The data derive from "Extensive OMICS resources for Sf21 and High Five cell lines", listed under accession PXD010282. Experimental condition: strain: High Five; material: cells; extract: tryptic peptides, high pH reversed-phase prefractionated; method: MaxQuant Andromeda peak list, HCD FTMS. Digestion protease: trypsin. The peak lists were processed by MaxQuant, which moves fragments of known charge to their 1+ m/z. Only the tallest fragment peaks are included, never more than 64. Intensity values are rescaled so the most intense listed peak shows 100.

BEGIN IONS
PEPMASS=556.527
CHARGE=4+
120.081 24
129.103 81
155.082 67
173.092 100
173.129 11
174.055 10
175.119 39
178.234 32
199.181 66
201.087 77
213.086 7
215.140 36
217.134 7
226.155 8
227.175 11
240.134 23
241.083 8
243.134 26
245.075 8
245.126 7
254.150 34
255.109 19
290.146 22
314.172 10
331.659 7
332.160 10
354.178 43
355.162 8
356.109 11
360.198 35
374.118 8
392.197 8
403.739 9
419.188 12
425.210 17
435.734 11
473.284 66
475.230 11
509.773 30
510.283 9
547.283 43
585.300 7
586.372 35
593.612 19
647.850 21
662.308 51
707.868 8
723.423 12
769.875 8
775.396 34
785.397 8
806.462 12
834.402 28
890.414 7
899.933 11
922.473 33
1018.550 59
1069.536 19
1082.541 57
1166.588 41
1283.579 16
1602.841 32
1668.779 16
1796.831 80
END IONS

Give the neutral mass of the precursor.
Neutral mass: 2222.079 Da; formula: (m/z − 1.00728) × 4.

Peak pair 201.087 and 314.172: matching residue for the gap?
The gap equals 113.085 and corresponds to leucine or isoleucine (L/I), which has a residue mass of 113.084.

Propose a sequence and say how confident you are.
{"AELIEEDEKPFFIDKEDR": "confident, 99%"}

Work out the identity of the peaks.
173.092 -> a2, 1796.831 -> y14, 201.087 -> b2, 662.308 -> y5, 547.283 -> y4, 1166.588 -> y9, 175.119 -> y1, 775.396 -> y6, 922.473 -> y7, 834.402 -> y13^2, 120.081 -> Imm-F, 290.146 -> y2, 647.850 -> y10^2, 1069.536 -> y8, 419.188 -> y3, 356.109 -> int(EED-H2O), 314.172 -> b3, 769.875 -> y12^2, 374.118 -> int(EED), 392.197 -> int(PFF), 331.659 -> y5^2, 890.414 -> y14-NH3^2

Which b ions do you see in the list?
b2 and b3.

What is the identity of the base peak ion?
That peak, m/z 173.092, is a2: the first 2 residues (AE), charge 1+, minus CO.

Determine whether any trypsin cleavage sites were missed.
1 altogether: after K15.

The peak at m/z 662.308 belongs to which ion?
m/z 662.308 is labelled y5, which refers to the last 5 residues (DKEDR), charge 1+.